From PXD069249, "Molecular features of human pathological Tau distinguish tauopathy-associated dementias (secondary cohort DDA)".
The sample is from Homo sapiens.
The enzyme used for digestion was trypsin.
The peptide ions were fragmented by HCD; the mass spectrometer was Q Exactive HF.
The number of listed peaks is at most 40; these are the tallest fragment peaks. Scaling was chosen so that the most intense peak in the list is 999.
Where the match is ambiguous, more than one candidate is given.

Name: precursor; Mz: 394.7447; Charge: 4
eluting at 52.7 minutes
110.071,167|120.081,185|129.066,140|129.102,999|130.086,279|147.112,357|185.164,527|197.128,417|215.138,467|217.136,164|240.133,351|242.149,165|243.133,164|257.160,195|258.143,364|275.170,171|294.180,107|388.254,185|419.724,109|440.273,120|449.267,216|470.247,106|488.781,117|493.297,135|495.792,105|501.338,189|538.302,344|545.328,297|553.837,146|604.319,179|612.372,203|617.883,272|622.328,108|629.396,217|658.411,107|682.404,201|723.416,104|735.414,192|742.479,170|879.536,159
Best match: VIEKVQHIQLLQK
Match probability: 99%
Mods: none
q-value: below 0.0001
Species: Homo sapiens
Explained peaks:
110.071,167 "immonium H"|120.081,185 "?"|129.066,140 "?"|129.102,999 "y1-H2O"|130.086,279 "y1-NH3"|147.112,357 "y1"|185.164,527 "a2"|197.128,417 "?"|215.138,467 "int IE-CO"|217.136,164 "?"|240.133,351 "?"|242.149,165 "int IQ"|243.133,164 "int IE"|257.160,195 "y2-H2O"|258.143,364 "y2-NH3"|275.170,171 "y2"|294.180,107 "?"|388.254,185 "y3"|419.724,109 "?"|440.273,120 "y7^2"|449.267,216 "?"|470.247,106 "?"|488.781,117 "?"|493.297,135 "?"|495.792,105 "y8-NH3^2"|501.338,189 "y4"|538.302,344 "?"|545.328,297 "y9-NH3^2"|553.837,146 "y9^2"|604.319,179 "?"|612.372,203 "y5-NH3"|617.883,272 "y10^2"|622.328,108 "?"|629.396,217 "y5"|658.411,107 "?"|682.404,201 "y11^2"|723.416,104 "?"|735.414,192 "?"|742.479,170 "y6"|879.536,159 "y7"